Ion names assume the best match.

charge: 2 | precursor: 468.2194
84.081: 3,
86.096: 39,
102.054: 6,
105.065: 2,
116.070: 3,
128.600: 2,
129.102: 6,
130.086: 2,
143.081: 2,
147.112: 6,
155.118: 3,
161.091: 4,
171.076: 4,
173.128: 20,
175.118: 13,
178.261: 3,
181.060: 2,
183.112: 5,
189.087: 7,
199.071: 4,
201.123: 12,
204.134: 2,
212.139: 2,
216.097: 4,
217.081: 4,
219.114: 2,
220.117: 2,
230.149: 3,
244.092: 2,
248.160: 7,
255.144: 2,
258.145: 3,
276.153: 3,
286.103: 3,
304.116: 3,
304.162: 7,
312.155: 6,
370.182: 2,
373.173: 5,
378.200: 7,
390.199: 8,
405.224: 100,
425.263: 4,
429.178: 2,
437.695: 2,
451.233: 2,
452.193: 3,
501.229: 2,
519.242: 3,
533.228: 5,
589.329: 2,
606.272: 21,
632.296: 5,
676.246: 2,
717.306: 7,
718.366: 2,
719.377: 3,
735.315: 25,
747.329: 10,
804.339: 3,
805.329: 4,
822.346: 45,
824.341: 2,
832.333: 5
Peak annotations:
K-NH3 immonium	84.081
L/I immonium	86.096
E immonium	102.054
y1-H2O	129.102
y1-NH3	130.086
y1	147.112
a2	173.128
b2-H2O	183.112
internal SE-H2O	199.071
b2	201.123
internal EN-CO	216.097
internal SE	217.081
internal EN	244.092
y2-H2O	258.145
y2	276.153
b3-H2O	312.155
y3-NH3	373.173
y3	390.199
y4-H2O	501.229
y4	519.242
y5	606.272
y6-H2O	717.306
y6	735.315
y7-H2O	804.339
y7-NH3	805.329
y7	822.346
Candidates, best first:
1. LSESENEK: 99%
Modifications: none
Chemical formula: C37H62N10O18
Intensity explained: 51%
Neutral mass: 934.424 Da
Residues whose order the peaks leave open: none
Further peaks fit a co-eluting peptide: STDVNDER (2+, m/z 468.21): y1 175.118, b2 189.087, b3 304.116, y2 304.162, y4 533.228, y5 632.296, y6 747.329

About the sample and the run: The peptides come from proteins digested with trypsin. The data were collected using HCD fragmentation.